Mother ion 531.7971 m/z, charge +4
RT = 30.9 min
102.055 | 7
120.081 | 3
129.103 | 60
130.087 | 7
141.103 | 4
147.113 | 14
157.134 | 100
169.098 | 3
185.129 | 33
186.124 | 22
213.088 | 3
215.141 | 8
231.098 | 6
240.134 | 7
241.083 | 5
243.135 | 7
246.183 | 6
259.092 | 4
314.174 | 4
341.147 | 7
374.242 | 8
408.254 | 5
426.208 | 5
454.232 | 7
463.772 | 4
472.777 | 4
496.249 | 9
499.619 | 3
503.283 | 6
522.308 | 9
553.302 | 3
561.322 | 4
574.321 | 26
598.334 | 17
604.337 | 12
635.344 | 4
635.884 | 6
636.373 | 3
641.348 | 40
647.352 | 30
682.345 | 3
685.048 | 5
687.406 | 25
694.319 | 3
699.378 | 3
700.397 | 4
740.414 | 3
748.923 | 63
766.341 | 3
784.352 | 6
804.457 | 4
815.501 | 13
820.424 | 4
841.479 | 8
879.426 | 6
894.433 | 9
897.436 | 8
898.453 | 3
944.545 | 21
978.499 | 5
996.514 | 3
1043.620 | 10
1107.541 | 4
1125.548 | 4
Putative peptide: ALEEGKPENIVEKIAEGAVK - confident, 99%
Modified residues: none | Calculated mass: 2123.1474 Da | Matched intensity: 78% | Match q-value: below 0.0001 | Precursor neutral mass: 2123.159 Da | Residues the ladder does not order: G5-K6, E8-I10, G17-A18
Peak annotations:
  102.055 immonium E
  129.103 y1-H2O
  130.087 y1-NH3
  147.113 y1
  157.134 a2
  185.129 b2
  186.124 int. GK
  215.141 int. LE-CO
  231.098 int. EE-CO
  241.083 int. EE-H2O
  243.135 int. LE
  246.183 y2
  259.092 int. EE
  314.174 b3
  341.147 int. PEN
  374.242 y4
  408.254 y8++
  454.232 int. PENI
  463.772 y9-H2O++
  472.777 y9++
  499.619 y14+++
  503.283 y5
  522.308 y10++
  553.302 int. PENIV
  561.322 y16+++
  574.321 y6
  604.337 y17+++
  647.352 y18+++
  682.345 int. PENIVE
  685.048 y19+++
  687.406 y7
  700.397 y13++
  740.414 y14-NH3++
  748.923 y14++
  804.457 y15-NH3++
  815.501 y8
  841.479 y16++
  944.545 y9
  1043.620 y10

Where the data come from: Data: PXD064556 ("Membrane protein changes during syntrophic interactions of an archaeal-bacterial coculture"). Species in the dataset: Nitratidesulfovibrio vulgaris str. Hildenborough and Methanococcus maripaludis S2. The sample: material: whole cells; medium: CCMA medium, anaerobic, 37 °C; time: stationary phase. The peptides result from digestion with trypsin. Data were collected with HCD fragmentation on Orbitrap Exploris 480.